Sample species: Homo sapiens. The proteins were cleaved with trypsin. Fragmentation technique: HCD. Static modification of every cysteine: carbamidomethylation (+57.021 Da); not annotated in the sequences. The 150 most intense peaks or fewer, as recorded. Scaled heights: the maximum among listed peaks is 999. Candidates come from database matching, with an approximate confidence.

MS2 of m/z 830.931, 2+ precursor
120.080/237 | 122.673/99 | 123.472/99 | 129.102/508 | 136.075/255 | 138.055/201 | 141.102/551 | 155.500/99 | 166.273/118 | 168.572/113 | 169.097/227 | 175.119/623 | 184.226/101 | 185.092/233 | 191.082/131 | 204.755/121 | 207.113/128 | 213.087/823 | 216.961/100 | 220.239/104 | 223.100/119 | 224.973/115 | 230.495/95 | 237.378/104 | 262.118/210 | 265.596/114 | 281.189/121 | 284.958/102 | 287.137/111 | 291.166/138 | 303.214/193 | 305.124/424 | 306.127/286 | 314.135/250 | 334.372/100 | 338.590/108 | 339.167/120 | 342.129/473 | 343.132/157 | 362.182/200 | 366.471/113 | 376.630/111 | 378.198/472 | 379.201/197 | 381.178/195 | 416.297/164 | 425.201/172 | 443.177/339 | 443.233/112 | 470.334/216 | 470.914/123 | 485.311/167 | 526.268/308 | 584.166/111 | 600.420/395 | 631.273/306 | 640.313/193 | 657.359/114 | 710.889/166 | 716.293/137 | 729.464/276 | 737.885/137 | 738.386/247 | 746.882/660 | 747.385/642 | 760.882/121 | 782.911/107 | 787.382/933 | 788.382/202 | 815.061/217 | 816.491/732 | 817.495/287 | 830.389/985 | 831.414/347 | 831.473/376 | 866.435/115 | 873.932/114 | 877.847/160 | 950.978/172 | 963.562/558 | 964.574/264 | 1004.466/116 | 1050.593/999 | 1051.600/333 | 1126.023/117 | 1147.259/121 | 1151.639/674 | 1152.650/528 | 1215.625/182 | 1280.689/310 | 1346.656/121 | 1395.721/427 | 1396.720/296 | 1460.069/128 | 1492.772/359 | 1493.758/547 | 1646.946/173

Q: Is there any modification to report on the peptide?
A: Negative.

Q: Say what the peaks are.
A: y1 +R at 175.119; y2 +K at 303.214; y3 +L at 416.297; y5 +AL at 600.420; y6 +E at 729.464; y7 +S at 816.491; y8 +F at 963.562; y9 +S at 1050.593; y10 +T at 1151.639; y11 +E at 1280.689; y12 +D at 1395.721; y13 +P at 1492.772; y13(2+) at 746.882; b2 +PA at 169.097; b4 +PD at 381.178; y13-18(2+) at 737.885; a2 at 141.102; internal-PDE at 342.129; internal-PDET at 443.177; F immonium at 120.080; internal-PDE iso1 at 343.132; y13(2+) iso1 at 747.385; y7 iso1 at 817.495; y8 iso1 at 964.574; y9 iso1 at 1051.600; y10 iso1 at 1152.650; y12 iso1 at 1396.720

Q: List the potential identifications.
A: PAPDETSFSEALLKR (99%)

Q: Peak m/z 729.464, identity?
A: What appears at m/z 729.464 is y6, namely the last 6 residues (EALLKR), charge 1+.

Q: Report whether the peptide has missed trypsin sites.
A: 1, located after K14.